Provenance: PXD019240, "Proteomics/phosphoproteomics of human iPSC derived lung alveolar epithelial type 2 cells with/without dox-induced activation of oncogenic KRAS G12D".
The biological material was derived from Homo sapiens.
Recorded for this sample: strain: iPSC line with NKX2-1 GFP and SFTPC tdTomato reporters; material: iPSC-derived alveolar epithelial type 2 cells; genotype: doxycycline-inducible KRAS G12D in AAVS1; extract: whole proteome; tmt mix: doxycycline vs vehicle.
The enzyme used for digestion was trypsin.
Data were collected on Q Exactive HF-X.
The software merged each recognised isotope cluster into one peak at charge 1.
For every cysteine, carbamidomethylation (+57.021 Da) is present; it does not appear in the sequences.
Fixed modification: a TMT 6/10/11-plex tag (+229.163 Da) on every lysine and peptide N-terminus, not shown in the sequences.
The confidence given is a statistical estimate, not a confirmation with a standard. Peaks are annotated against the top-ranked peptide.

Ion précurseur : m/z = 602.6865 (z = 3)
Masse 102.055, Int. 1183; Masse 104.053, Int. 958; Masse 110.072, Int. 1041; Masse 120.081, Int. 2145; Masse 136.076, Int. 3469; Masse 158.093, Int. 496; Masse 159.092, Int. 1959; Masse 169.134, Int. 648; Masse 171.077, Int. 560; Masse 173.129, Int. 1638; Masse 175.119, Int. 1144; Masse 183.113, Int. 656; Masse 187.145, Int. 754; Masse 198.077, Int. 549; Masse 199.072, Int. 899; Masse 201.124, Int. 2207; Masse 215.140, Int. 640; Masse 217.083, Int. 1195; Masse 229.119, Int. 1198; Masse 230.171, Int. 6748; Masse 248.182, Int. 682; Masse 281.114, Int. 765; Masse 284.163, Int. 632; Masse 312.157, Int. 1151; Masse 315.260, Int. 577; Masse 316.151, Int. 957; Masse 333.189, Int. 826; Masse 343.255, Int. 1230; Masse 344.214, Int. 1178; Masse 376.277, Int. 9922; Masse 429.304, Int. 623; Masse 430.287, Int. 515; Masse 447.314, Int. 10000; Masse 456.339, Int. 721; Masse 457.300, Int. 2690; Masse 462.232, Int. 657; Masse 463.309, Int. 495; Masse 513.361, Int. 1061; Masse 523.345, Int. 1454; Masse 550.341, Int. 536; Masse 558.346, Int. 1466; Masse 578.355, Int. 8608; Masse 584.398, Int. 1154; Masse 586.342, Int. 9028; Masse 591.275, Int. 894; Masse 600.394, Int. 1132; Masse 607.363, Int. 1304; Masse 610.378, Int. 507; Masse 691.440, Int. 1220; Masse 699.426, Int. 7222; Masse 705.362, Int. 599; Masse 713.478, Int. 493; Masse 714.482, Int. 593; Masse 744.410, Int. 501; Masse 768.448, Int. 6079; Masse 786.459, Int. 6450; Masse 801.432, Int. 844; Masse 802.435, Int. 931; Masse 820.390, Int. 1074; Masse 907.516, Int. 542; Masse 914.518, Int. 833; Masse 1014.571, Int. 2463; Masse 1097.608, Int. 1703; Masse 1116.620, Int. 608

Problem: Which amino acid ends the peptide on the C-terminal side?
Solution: It is lysine (K).

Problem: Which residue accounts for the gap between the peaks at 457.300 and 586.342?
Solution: The residue matching the gap of 129.042 is glutamate (E), residue mass 129.043.

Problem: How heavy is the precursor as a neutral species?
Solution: 1805.038 Da, from (m/z − 1.00728) × 3.

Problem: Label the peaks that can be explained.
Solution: imm E at 102.055, imm M at 104.053, internal IS-CO at 173.129, internal IS-H2O at 183.113, internal TL-CO at 187.145, internal DT-H2O at 199.072, internal IS at 201.124, internal TL at 215.140, internal DT at 217.083, internal ID at 229.119, whole tag at 230.171, internal SID at 316.151, b1 at 344.214, y1 at 376.277, a2 at 429.304, y2-NH3 at 430.287, y2 at 447.314, b2 at 457.300, a3 at 558.346, y3 at 578.355, b3 at 586.342, y4 at 691.440, b4 at 699.426, b5-H2O at 768.448, b5 at 786.459, y6 at 907.516, b7 at 1014.571, b8-H2O at 1097.608

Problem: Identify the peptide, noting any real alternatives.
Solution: NLEISIDTLMAK
Confidence: firm, 99%
Competing matches: none in contention

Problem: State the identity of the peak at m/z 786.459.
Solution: m/z 786.459 is b5: the first 5 residues (NLEIS), charge 1+.

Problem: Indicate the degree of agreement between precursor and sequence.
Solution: The error is +0.1 ppm, given a calculated m/z of 602.6864.

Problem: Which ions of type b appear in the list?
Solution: b1, b2, b3, b4, b5 and b7.

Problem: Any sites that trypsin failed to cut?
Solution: Count: 0.